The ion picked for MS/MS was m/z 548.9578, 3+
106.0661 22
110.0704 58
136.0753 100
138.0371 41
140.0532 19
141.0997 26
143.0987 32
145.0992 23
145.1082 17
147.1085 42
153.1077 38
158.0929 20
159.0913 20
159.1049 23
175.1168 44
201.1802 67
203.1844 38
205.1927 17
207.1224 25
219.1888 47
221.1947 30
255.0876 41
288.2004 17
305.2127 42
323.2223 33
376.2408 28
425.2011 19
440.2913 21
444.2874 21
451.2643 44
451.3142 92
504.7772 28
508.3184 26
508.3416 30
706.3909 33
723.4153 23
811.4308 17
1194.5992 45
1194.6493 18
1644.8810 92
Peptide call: [+304.2054]-RFDLGDADYLR (confidence 99%)
PTMs: an iTRAQ 8-plex tag on the N-terminus; Calculated mass: 1643.8574 Da; Backbone bonds with an ion: 5 of 10; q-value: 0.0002; Neutral mass: 1643.852 Da; Residues whose order the peaks leave open: R1-D3, L4-D6, A7-D8
Assignments:
imm Y 136.0753
b8 1194.5992
y3 451.2643
y1 175.1168
intact tag 305.2127
b3-NH3 706.3909
b6 2+ 504.7772
b3 723.4153
y1-NH3 158.0929
y2 288.2004

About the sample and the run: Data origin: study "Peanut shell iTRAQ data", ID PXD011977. This one is from Arachis hypogaea. Recorded for this sample: run type: fraction series; material: shell; extract: high-pH reversed-phase peptide fraction; itraq channels: mixed treatment conditions. The digesting enzyme was trypsin. Instrument used: TripleTOF 5600.